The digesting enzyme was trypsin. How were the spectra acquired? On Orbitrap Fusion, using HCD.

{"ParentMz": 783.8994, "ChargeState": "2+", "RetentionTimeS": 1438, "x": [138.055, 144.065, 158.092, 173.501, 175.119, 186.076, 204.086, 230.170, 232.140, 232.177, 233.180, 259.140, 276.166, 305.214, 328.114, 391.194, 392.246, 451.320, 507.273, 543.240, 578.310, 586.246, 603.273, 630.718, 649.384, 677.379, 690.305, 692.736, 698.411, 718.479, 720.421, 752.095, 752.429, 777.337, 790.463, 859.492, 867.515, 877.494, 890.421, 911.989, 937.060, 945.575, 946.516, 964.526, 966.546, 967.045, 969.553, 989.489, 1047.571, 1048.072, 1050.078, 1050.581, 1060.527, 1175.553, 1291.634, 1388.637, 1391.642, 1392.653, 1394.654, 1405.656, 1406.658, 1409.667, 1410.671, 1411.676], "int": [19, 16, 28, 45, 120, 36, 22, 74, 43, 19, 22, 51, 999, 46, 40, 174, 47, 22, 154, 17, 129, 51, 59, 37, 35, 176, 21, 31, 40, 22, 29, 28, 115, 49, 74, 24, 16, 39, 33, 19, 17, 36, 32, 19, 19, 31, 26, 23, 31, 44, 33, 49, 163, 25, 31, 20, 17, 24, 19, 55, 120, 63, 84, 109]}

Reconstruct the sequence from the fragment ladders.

Neutral mass 1565.784 Da (precursor m/z 783.8994, 2+).

y ions read from the C-terminal end; the starting point is water plus a proton (19.018):
y1 175.119: +156.101 = R
y2 276.166: +101.047 = T
y3 391.194: +115.028 = D
y5 603.273: +212.079 = possibly D + P (order not shown)
y6 690.305: +87.032 = S
y7 777.337: +87.032 = S
y8 890.421: +113.084 = L/I
y9 989.489: +99.068 = V
y10 1060.527: +71.038 = A
y11 1175.553: +115.026 = D
Beyond the last y ion, up to the whole peptide (MH+): 391.24 = S with the terminal +304.21

b ions read from the N-terminal end; the starting point is a proton (1.007):
b1 392.246: +391.239 = S with the terminal +304.21
b2 507.273: +115.027 = D
b3 578.310: +71.037 = A
b4 677.379: +99.069 = V
b5 790.463: +113.084 = L/I
b6 877.494: +87.031 = S
b7 964.526: +87.032 = S
b 1291.634: +327.108 = residues left unassigned
Remainder from the last b ion to MH+ minus water: 257.15 = possibly R + T (order not shown)

That gives (tmtpro)-SDAVLSS[gap 212.079]DTR; these steps do not settle the rest. Each L may be isoleucine.

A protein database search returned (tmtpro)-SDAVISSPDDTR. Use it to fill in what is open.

- PD: calculated 212.080, observed 212.079
Total: 1565.786 Da calculated, 1565.784 Da from the precursor.

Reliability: 0.99
Interpreted peaks: 158.092 (y1-NH3); 175.119 (y1); 259.140 (y2-NH3); 276.166 (y2); 305.214 (tag ion); 328.114 (internal PDD); 391.194 (y3); 392.246 (b1); 507.273 (b2); 578.310 (b3); 586.246 (y5-NH3); 603.273 (y5); 649.384 (a4); 677.379 (b4); 690.305 (y6); 777.337 (y7); 790.463 (b5); 859.492 (b6-H2O); 877.494 (b6); 890.421 (y8); 946.516 (b7-H2O); 964.526 (b7); 989.489 (y9); 1060.527 (y10); 1175.553 (y11); 1291.634 (b10)